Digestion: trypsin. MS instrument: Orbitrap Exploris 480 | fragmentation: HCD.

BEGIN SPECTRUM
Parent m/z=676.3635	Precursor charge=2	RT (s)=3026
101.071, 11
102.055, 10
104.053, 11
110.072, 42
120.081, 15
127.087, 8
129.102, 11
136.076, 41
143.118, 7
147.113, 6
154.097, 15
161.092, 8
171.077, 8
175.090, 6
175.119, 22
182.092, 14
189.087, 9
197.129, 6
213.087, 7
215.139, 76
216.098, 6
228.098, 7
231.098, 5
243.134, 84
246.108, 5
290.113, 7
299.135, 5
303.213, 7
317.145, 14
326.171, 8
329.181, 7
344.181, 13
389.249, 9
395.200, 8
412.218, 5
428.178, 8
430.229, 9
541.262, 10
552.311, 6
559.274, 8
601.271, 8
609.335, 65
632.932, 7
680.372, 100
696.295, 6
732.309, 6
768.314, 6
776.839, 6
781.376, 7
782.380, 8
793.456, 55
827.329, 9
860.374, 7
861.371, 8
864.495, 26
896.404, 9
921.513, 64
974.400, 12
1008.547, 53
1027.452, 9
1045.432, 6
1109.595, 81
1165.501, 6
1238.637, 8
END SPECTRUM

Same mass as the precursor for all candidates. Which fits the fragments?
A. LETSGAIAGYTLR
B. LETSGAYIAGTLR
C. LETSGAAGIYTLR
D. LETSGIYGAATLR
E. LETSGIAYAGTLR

A: LETSGAIAGYTLR. How many b and y ions does each candidate match? 14 for A, 11 for B, 12 for C, 9 for D and 10 for E.

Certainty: firm
Matched peaks: 680.372 y6, 243.134 b2, 1109.595 y11, 215.139 a2, 609.335 y5, 921.513 y9, 793.456 y7, 1008.547 y10, 136.076 immonium Y, 864.495 y8, 175.119 y1, 317.145 internal TSGA, 344.181 b3, 102.055 immonium E, 541.262 b6-H2O, 389.249 y3, 189.087 internal TS, 171.077 internal TS-H2O, 559.274 b6, 1238.637 y12, 326.171 b3-H2O, 161.092 internal TS-CO, 329.181 internal SGAI, 213.087 internal ET-H2O, 228.098 internal TSG-H2O, 216.098 internal SGA, 552.311 y4, 246.108 internal TSG, 231.098 internal ET